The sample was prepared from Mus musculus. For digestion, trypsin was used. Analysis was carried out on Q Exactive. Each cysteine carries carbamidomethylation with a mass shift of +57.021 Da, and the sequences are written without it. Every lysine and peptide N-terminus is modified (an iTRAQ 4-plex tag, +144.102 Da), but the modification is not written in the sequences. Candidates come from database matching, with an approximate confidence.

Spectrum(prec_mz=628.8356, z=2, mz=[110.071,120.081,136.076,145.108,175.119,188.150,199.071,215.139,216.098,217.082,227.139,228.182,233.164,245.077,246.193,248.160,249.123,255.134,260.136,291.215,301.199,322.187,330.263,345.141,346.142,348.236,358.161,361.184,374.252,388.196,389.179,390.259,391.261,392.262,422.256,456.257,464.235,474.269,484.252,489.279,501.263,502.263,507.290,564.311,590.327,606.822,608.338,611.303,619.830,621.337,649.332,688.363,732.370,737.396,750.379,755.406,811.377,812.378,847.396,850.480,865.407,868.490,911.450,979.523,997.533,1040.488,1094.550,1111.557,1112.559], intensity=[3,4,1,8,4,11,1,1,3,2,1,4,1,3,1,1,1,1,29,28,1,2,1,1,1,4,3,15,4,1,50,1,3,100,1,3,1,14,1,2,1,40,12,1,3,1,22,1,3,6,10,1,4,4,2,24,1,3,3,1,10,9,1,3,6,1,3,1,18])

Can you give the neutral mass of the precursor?
1255.657 Da; that is (m/z − 1.00728) times 2.

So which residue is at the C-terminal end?
K = lysine.

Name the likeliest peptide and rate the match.
DELFTDTK 0.99

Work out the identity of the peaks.
immonium F	120.081
whole tag	145.108
internal TD-H2O	199.071
internal TD	217.082
internal FT	249.123
b1	260.136
y1	291.215
a2	361.184
y2-H2O	374.252
b2	389.179
y2	392.262
a3	474.269
b3-H2O	484.252
y3-H2O	489.279
b3	502.263
y3	507.290
y4-H2O	590.327
y4	608.338
precursor-H2O^2	619.830
a4	621.337
b4	649.332
b5-H2O	732.370
y5-H2O	737.396
b5	750.379
y5	755.406
b6-H2O	847.396
y6-H2O	850.480
b6	865.407
y6	868.490
y7-H2O	979.523
y7	997.533